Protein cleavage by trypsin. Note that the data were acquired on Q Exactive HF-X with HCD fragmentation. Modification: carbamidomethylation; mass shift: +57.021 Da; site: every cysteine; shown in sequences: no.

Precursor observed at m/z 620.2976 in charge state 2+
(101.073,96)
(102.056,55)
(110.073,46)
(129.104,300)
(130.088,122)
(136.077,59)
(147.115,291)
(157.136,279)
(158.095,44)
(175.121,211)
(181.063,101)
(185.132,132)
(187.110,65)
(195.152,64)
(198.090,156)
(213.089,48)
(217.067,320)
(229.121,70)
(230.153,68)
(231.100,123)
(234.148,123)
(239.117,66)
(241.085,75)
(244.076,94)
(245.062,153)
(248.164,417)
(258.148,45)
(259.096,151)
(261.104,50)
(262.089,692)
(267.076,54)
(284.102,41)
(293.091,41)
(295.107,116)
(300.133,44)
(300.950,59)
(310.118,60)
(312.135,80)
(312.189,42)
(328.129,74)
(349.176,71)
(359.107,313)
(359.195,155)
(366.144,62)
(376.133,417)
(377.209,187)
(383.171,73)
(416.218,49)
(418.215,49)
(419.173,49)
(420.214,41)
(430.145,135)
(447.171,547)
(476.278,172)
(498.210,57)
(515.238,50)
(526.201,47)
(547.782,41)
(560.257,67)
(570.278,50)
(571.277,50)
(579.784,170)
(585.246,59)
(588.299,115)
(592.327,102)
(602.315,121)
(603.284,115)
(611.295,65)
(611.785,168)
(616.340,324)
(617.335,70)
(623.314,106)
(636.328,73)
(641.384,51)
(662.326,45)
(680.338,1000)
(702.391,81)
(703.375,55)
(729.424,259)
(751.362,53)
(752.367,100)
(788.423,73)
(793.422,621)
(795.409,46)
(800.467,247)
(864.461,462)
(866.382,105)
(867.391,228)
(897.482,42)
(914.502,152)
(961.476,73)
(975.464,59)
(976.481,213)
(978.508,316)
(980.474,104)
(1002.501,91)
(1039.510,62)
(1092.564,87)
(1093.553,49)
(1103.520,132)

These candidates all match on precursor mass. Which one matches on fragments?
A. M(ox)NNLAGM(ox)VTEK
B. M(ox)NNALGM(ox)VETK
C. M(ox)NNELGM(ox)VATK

Selected: B, M(ox)NNALGM(ox)VETK. Matched b and y ions: 11 for A, 13 for B and 6 for C.

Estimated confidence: 0.99
Interpreted peaks: E immonium = 102.056, y_1-H2O = 129.104, y_1-NH3 = 130.088, y_1 = 147.115, int. AL-CO = 157.136, int. AL = 185.132, b_2-CH4SO = 198.090, int. ET-H2O = 213.089, int. VE = 229.121, y_2-H2O = 230.153, int. ET = 231.100, b_2-H2O = 244.076, b_2-NH3 = 245.062, y_2 = 248.164, b_2 = 262.089, int. NNA = 300.133, b_3-CH4SO = 312.135, b_3-NH3 = 359.107, y_3-H2O = 359.195, b_3 = 376.133, y_3 = 377.209, b_4-CH4SO = 383.171, b_4-NH3 = 430.145, b_4 = 447.171, y_4 = 476.278, b_5 = 560.257, prec-CH4SO^2 = 588.299, prec-H2O^2 = 611.295, prec-NH3^2 = 611.785, y_6-CH4SO = 616.340, y_5 = 623.314, y_6-H2O = 662.326, y_6 = 680.338, y_7-CH4SO = 729.424, y_7 = 793.422, y_8-CH4SO = 800.467, y_8 = 864.461, y_9-CH4SO = 914.502, y_9-NH3 = 961.476, y_9 = 978.508